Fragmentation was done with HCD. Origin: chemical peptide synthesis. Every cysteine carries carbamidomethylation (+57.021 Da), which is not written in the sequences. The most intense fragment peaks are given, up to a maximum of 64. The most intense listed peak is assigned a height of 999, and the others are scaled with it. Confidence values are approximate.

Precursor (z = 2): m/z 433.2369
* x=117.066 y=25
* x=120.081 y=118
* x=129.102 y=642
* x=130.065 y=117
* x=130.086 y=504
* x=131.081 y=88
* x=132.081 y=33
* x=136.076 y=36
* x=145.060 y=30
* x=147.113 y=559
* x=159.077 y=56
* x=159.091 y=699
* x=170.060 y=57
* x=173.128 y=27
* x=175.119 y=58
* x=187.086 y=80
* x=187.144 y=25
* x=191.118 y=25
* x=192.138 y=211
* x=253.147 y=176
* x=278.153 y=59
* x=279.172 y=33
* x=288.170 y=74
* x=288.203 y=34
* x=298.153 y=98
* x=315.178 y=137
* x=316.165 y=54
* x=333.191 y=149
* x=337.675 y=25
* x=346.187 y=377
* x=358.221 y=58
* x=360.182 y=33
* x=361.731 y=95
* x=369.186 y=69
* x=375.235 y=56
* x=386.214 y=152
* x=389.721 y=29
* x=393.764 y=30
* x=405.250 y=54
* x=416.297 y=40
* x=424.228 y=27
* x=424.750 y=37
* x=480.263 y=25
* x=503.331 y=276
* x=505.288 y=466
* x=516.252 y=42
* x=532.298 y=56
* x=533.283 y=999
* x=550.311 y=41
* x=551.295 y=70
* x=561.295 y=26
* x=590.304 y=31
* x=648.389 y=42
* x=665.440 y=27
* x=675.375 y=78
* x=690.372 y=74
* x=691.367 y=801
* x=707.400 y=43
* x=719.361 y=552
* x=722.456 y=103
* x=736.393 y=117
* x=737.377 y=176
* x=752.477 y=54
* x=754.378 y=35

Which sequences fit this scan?
SARAFWK
Chance of being right: 99%

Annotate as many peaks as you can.
533.283 is b5, 691.367 is a6, 159.091 is imm(W), 129.102 is y1-H2O, 147.113 is y1, 719.361 is b6, 130.086 is y1-NH3, 505.288 is a5, 386.214 is b4, 333.191 is y2, 315.178 is b3, 120.081 is imm(F), 298.153 is b3-NH3, 131.081 is a2, 690.372 is y5-NH3, 551.295 is y4, 369.186 is b4-NH3, 358.221 is a4, 159.077 is b2, 316.165 is y2-NH3, 707.400 is y5, 516.252 is b5-NH3, 360.182 is b6++, 389.721 is y6++, 424.228 is parent-H2O++, 561.295 is internal-RAFW, 480.263 is y3